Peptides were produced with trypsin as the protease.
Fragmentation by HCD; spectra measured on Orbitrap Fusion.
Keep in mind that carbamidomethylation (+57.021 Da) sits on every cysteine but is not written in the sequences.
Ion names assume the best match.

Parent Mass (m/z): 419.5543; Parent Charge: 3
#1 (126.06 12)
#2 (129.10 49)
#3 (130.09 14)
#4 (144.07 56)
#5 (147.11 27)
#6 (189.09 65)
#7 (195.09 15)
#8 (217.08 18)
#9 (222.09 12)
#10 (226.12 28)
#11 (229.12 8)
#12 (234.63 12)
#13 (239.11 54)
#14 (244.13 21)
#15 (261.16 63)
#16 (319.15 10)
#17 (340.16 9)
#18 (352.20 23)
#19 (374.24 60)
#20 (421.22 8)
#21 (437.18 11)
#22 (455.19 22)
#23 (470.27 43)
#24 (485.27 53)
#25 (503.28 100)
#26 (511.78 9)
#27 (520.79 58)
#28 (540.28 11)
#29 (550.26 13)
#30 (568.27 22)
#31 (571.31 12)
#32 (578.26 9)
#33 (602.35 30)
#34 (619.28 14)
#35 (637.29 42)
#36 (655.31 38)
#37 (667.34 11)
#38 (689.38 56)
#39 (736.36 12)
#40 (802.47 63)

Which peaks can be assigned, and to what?
147.11 = y1 +K; 261.16 = y2 +N; 374.24 = y3 +L; 503.28 = y4 +E; 602.35 = y5 +V; 689.38 = y6 +S; 802.47 = y7 +L; 470.27 = y8++ +H; 520.79 = y9++ +T; 571.31 = y10++ +T; 217.08 = b2 +DT; 455.19 = b4 +TH; 568.27 = b5 +L; 655.31 = b6 +S; 129.10 = y1-H2O; 130.09 = y1-NH3; 244.13 = y2-NH3; 485.27 = y4-H2O; 511.78 = y9-H2O++; 437.18 = b4-H2O; 550.26 = b5-H2O; 637.29 = b6-H2O; 319.15 = b6-H2O++; 736.36 = b7-H2O; 189.09 = a2; 540.28 = a5; 229.12 = int. VE; 239.11 = int. TH; 340.16 = int. TTH; 352.20 = int. THL

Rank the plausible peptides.
DTTHLSVELNK
Match probability: 99%